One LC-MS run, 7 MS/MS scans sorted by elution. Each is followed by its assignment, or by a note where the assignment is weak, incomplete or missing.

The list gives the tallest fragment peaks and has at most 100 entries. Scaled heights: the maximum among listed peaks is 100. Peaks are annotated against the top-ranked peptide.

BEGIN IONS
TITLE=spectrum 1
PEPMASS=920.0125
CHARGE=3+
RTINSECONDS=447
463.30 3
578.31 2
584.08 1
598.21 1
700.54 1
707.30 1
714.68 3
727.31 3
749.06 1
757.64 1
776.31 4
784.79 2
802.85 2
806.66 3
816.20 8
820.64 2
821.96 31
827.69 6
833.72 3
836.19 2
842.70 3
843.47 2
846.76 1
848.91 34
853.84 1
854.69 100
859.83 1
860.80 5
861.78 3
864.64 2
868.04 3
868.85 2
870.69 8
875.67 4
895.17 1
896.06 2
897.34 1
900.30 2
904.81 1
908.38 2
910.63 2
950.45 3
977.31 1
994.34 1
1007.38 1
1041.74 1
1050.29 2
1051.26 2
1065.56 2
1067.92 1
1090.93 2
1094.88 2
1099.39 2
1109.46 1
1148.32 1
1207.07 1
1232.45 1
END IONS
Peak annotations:
- y2, 463.30
- b10-H3PO4++, 714.68
- y10-H3PO4++, 727.31
- y10++, 776.31
- y11++, 833.72
- y6, 950.45
- y16-H3PO4++, 1094.88
- b16-H3PO4++, 1099.39
Hits:
1) [+229.1629]-QNGS[+79.9663]NDS[+79.9663]DRYS[+79.9663]DNEEDSK[+229.1629] - probable, 85%
Mods: a TMT 6/10/11-plex tag on the N-terminus, phosphorylation on S4, phosphorylation on S7, phosphorylation on S11 and a TMT 6/10/11-plex tag on K18 | Elemental formula: C94[13C]8H161N28[15N]2O53P3 | Bonds covered: 4 of 17 | Order not fixed by the main ion series: Q1-S7, R9-D12, N13-D16, S17-K18

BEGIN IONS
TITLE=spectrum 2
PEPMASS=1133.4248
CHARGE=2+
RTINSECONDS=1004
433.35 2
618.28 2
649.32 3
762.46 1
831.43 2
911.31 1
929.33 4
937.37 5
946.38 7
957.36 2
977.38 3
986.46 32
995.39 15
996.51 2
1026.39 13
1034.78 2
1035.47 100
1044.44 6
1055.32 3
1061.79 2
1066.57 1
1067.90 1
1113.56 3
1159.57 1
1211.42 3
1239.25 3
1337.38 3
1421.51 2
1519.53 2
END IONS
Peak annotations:
- b3-H3PO4, 618.28
- y4, 649.32
- y5, 762.46
- y6-H3PO4, 831.43
- y6, 929.33
- y7-H3PO4, 946.38
- b6-H3PO4, 957.36
- y7-H2O, 1026.39
- y7, 1044.44
- b6, 1055.32
- y8-H3PO4, 1113.56
- y8, 1211.42
- b8-H3PO4, 1239.25
- b8, 1337.38
- b10-H3PO4, 1519.53
Hits:
1) [+229.1629]-RYS[+79.9663]GS[+79.9663]DS[+79.9663]DS[+79.9663]ISEGK[+229.1629] - probable, 90%
Mods: a TMT 6/10/11-plex tag on the N-terminus, phosphorylation on S3, phosphorylation on S5, phosphorylation on S7, phosphorylation on S9 and a TMT 6/10/11-plex tag on K14 | Elemental formula: C75[13C]8H138N20[15N]2O43P4 | Bonds covered: 5 of 13 | Order not fixed by the main ion series: R1-D6, S11-K14

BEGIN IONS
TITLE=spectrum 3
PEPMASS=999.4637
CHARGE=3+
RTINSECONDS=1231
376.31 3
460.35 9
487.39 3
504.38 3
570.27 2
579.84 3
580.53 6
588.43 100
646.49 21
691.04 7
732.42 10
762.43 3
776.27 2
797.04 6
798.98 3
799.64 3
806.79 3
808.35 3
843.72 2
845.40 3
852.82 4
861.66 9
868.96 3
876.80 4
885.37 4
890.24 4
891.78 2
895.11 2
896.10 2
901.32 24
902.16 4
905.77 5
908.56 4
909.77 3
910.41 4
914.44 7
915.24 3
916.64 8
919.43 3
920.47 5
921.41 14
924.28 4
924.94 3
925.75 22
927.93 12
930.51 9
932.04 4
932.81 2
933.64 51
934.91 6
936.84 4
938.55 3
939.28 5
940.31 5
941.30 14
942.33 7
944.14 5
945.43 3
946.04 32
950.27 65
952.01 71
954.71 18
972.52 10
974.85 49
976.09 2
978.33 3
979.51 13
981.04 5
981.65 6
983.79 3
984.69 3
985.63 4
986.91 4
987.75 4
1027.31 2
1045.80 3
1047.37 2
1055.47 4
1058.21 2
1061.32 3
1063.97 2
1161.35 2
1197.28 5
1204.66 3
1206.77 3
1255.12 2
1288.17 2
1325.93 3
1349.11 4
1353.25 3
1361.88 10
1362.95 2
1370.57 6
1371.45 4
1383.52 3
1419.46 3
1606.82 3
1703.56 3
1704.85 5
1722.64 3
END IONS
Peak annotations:
- y1, 376.31
- y4++, 460.35
- b3, 487.39
- b4, 588.43
- y7++, 646.49
- y9++, 732.42
- y10++, 797.04
- y11++ or b15-H3PO4++, 861.66
- b15-H2O++, 901.32
- b16-H3PO4++ or y12++, 925.75
- b16++, 974.85
- y17++, 1204.66
- y18++, 1255.12
Hits:
1) [+229.1629]-TGVTSTS[+79.9663]DSEEEGDDQEGEK[+229.1629]K[+229.1629] via the M+1 peak - uncertain, 45%
2) [+229.1629]-TGVTSTSDS[+79.9663]EEEGDDQEGEK[+229.1629]K[+229.1629] via the M+1 peak - uncertain, 40%
Same sequence; the site is what is uncertain.

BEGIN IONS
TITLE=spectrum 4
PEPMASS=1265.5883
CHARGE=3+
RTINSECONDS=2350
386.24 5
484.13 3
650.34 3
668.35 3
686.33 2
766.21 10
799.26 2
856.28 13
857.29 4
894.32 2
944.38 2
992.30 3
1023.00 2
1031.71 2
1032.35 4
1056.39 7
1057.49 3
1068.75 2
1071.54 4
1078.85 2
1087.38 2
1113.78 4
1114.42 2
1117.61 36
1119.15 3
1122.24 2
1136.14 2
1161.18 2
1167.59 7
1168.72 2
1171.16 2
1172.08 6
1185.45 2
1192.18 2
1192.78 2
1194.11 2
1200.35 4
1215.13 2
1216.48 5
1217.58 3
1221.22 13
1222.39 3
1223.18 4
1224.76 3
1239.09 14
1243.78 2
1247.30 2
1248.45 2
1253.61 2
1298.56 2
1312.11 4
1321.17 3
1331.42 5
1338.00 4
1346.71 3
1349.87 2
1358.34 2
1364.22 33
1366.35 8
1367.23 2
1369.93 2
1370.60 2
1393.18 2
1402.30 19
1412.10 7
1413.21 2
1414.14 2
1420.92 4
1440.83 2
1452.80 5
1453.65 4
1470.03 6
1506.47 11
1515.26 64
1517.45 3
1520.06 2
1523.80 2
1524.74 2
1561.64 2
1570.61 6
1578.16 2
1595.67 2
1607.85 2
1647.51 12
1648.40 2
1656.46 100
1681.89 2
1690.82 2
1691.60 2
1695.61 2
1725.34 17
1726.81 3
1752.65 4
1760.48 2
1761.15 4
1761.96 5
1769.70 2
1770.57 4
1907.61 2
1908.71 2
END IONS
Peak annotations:
- b2-H3PO4, 386.24
- b2, 484.13
- b5-H3PO4, 668.35
- b5, 766.21
- y9, 856.28
- y9 M+1, 857.29
- b7, 992.30
- y11, 1056.39
- y11 M+1, 1057.49
- b20++, 1136.14
- y12, 1185.45
- b10-NH3, 1200.35
- y25++, 1224.76
- y28++, 1366.35
- b27-H3PO4++, 1420.92
- y15, 1452.80
- y15 M+1, 1453.65
- y16-NH3 or y31-NH3++, 1506.47
- y16, 1523.80
- y16 M+1, 1524.74
- y34-NH3++, 1647.51
- b35-H3PO4++, 1761.15
Hits:
1) [+229.1629]-SS[+79.9663]PGQPEAGPEGAQERPSQAAPAVEAEGPGSSQAPR via the M+1 peak - favoured, 75%
2) [+229.1629]-S[+79.9663]SPGQPEAGPEGAQERPSQAAPAVEAEGPGSSQAPR via the M+1 peak - outside chance, 15%
Same sequence; the site is what is uncertain.

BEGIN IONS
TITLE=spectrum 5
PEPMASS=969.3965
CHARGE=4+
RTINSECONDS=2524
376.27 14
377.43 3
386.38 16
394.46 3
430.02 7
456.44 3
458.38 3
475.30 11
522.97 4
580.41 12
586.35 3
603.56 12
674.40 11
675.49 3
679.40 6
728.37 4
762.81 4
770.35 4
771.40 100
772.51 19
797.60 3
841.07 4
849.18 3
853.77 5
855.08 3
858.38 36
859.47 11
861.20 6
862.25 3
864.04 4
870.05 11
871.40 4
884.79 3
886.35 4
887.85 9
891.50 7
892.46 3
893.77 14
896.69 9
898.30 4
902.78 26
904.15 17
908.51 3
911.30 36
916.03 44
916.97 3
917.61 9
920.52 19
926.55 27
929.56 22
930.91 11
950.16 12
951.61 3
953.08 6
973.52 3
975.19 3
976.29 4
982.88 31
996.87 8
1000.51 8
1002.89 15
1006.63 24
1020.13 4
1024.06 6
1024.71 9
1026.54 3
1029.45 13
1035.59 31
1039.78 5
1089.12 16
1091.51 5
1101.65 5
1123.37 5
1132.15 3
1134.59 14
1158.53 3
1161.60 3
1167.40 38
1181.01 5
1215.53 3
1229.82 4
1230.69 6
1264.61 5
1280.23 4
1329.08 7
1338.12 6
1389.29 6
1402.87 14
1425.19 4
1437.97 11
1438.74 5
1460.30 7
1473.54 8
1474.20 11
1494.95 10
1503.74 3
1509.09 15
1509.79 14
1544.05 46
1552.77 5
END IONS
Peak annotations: none made
Hits: none found

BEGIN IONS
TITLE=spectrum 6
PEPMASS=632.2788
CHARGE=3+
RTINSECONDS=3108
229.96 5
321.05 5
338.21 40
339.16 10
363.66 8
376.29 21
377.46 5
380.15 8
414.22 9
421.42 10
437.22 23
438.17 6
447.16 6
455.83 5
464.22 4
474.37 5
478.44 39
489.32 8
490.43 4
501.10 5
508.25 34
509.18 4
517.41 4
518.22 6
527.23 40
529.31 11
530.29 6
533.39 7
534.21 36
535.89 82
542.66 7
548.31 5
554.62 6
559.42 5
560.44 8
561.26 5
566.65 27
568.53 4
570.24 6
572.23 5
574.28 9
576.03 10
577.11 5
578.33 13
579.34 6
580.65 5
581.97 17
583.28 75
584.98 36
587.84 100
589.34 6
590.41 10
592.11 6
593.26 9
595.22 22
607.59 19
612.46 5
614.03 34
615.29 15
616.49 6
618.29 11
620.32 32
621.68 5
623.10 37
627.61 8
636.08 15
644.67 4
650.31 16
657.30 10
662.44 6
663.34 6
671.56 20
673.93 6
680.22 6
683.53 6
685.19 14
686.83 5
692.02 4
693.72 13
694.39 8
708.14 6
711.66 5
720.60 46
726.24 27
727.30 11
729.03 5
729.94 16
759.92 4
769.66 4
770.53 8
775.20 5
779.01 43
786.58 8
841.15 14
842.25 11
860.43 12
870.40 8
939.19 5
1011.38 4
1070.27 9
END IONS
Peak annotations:
- y2, 338.21
- y6++ or b5-H3PO4++, 363.66
- b2, 414.22
- y7++, 421.42
- y3, 437.22
- y3 M+1, 438.17
- y8++ or b7-H3PO4++, 478.44
- y4, 508.25
- y4 M+1, 509.18
- b7++, 527.23
- b3, 529.31
- y9++ or b8-H3PO4++, 535.89
- y10-H3PO4++, 570.24
- y5-NH3, 578.33
- y5-NH3 M+1, 579.34
- b8++, 584.98
- y5, 595.22
- b9++, 650.31
- b4, 657.30
- b10++, 693.72
- b11-H2O++, 720.60
- y6, 726.24
- y6 M+1, 727.30
- b12++, 779.01
- b13++, 860.43
Hits:
1) [+229.1629]-ALDQS[+79.9663]DNDMSAVYR via the M+1 peak - secure, 99%
Mods: a TMT 6/10/11-plex tag on the N-terminus and phosphorylation on S5 | Elemental formula: C72[13C]4H122N20[15N]O31PS | Bonds covered: 10 of 13 | Order not fixed by the main ion series: A1-L2, S5-N7

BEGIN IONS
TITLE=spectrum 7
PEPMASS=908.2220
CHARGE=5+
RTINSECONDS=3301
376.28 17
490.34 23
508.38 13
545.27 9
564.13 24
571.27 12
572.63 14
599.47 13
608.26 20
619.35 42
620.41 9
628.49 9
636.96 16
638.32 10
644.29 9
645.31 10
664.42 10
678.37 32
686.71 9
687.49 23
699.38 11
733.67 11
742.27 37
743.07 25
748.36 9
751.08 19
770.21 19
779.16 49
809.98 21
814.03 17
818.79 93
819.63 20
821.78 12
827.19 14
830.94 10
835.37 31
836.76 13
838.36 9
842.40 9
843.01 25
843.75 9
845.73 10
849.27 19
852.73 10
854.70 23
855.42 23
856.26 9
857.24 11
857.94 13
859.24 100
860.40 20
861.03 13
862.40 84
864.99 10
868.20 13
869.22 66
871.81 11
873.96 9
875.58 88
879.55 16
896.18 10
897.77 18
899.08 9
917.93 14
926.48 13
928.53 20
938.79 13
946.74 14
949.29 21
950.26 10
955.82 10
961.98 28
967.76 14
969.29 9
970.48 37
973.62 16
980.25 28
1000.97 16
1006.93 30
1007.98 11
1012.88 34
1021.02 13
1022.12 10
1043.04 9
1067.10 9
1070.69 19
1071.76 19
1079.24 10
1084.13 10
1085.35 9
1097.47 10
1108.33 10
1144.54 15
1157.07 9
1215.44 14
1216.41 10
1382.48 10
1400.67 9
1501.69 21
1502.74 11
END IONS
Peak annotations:
- y1, 376.28
- y2, 490.34
- b3, 571.27
- y3, 619.35
- y3 M+1, 620.41
- b4, 699.38
- y4, 748.36
- y12++, 818.79
- y5, 835.37
- y13++, 862.40
- b6, 928.53
- b8, 1144.54
- b9, 1215.44
- b9 M+1, 1216.41
- b12, 1501.69
- b12 M+1, 1502.74
Hits:
1) [+229.1629]-NVQQDNSEAGTQPQVQTDAQQTSQSPPS[+79.9663]PELTSEENK[+229.1629] via the M+1 peak - favoured, 75%
2) [+229.1629]-NVQQDNSEAGTQPQVQTDAQQTSQSPPSPELT[+79.9663]SEENK[+229.1629] via the M+1 peak - outside chance, 10%
Same sequence; the site is what is uncertain.

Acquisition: This one is from Homo sapiens. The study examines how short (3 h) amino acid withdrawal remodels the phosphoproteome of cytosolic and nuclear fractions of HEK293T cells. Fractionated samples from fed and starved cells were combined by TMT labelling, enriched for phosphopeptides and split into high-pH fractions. Experimental condition: strain: HEK293T; material: cells; extract: phosphopeptide enrichment (Fe-NTA); fraction: 3. The protein sample was treated with trypsin for digestion. Precursors were fragmented using CID; instrument: Orbitrap Fusion Lumos. Expect fragment mass errors of up to 0.5 m/z.